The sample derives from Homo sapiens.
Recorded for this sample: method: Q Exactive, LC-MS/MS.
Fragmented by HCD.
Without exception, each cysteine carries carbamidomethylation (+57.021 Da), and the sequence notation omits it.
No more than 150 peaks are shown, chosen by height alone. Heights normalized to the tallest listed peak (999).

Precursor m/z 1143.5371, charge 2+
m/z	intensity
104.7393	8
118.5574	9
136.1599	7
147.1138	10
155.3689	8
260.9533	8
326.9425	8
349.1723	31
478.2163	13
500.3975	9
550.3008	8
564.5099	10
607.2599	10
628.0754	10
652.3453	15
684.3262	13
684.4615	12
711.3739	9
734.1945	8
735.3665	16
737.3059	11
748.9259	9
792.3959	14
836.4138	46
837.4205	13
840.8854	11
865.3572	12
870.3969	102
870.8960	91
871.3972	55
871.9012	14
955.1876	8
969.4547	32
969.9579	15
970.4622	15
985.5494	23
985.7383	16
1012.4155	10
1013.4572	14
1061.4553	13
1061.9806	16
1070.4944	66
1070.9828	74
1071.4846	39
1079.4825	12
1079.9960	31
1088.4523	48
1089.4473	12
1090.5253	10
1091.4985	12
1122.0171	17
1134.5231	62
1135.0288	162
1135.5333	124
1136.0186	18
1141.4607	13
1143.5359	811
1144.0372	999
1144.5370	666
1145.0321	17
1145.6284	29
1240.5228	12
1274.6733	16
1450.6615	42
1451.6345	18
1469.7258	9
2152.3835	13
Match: GAQANRHTPLVEFEEEESDK, 0.99
PTMs: none | Molecular formula: C96H148N28O37 | Precursor error: +1.6 ppm | Precursor neutral mass: 2285.060 Da
Peaks accounted for: y1 147.1138, y3 349.1723, y4 478.2163, y5 607.2599, b13²⁺ 711.3739, b7 735.3665, b8 836.4138, b8+i 837.4205, y7 865.3572, b17²⁺ 969.4547, b17²⁺+i 969.9579, b17²⁺+2i 970.4622, y8 1012.4155, b19-NH3²⁺ 1061.9806, b19²⁺ 1070.4944, y18-NH3²⁺ 1070.9828, y18-NH3²⁺+i 1071.4846, p-H2O²⁺ 1134.5231, p-NH3²⁺ 1135.0288, p-NH3²⁺+i 1135.5333, y9 1141.4607, p²⁺ 1143.5359, p²⁺+i 1144.0372, p²⁺+2i 1144.5370, p²⁺+3i 1145.0321, b11 1145.6284, y10 1240.5228, b12 1274.6733, y12 1450.6615